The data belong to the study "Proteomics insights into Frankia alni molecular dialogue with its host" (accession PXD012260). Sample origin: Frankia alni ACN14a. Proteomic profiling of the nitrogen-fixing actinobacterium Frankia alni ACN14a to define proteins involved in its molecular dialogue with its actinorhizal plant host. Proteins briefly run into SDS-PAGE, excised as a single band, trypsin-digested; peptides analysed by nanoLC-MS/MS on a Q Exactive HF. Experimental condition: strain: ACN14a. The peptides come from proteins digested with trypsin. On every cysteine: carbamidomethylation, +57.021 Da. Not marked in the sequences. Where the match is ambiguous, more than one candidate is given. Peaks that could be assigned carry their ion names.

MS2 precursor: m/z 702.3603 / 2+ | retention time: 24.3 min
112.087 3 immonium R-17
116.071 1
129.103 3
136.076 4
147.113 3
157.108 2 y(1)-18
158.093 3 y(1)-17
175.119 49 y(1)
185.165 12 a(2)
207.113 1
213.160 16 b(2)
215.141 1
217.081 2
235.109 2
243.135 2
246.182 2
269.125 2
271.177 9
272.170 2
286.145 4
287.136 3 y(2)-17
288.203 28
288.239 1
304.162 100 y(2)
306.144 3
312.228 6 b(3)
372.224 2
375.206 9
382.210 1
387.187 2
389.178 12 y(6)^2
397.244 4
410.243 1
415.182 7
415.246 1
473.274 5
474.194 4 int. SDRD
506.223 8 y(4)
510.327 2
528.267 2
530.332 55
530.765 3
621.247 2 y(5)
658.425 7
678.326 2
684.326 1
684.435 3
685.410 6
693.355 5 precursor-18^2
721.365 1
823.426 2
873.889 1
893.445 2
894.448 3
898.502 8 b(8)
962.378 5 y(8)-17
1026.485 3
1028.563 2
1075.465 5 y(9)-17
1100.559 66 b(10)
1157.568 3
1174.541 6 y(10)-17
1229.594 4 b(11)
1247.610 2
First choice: IVVLSDRDSDER (99%)
Mods: none; Chemical formula: C57H98N18O23; Theoretical neutral mass: 1402.7052 Da; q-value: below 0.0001; Protein match: Glutamate synthase, large subunit (gltB, Q0RFY3); Location: 639-650; Organism: Frankia alni; Neutral mass: 1402.706 Da; Order not shown by the fragments: I1-V2, L4-D6, S9-D10